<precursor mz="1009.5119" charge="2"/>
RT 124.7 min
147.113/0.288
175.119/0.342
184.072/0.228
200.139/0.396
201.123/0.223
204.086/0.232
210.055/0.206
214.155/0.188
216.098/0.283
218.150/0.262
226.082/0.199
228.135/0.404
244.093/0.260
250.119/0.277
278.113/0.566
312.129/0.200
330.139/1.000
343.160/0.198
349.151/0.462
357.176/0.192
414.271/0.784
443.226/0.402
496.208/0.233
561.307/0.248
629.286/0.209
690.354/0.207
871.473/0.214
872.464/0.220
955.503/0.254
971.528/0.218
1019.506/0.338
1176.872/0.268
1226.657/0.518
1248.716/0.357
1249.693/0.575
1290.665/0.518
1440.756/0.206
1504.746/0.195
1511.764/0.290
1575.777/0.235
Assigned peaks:
| m/z | ion |
|---|---|
| 147.113 | y1 |
| 218.150 | y2 |
| 414.271 | y4 |
| 561.307 | y5 |
| 690.354 | y6 |
| 1019.506 | y9 |
| 1290.665 | y12 |
| 1504.746 | y14 |
| 1575.777 | y15 |
| 330.139 | b3 |
| 443.226 | b4 |
| 629.286 | b6 |
| 200.139 | y2-H2O |
| 201.123 | y2-NH3 |
| 955.503 | y9-CH4SO |
| 1226.657 | y12-CH4SO |
| 1440.756 | y14-CH4SO |
| 184.072 | b2-H2O |
| 312.129 | b3-H2O |
| 216.098 | internal SQ |
| 343.160 | internal ADVG |
Top hit: NSQLADVGTLSEIEM[Oxidation]PVAK
Est. probability: 99%
Mods: oxidation on M15; Chemical formula: C85H144N22O32S; Theoretical neutral mass: 2017.0038 Da; Mass error: +2.7 ppm; Matched intensity: 56%; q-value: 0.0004; Source protein: Small ribosomal subunit protein mS29 (dap-3, G5EFC8); Observed mass: 2017.009 Da; Order taken from the database: N1-Q3, G8-L10, S11-I13, P16-V17

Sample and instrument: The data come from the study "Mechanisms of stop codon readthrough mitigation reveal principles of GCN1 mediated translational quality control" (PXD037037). Organisms in this study: Caenorhabditis elegans and Homo sapiens. The protein sample was treated with trypsin for digestion. The measurements used Q Exactive HF as the mass spectrometer and HCD for fragmentation.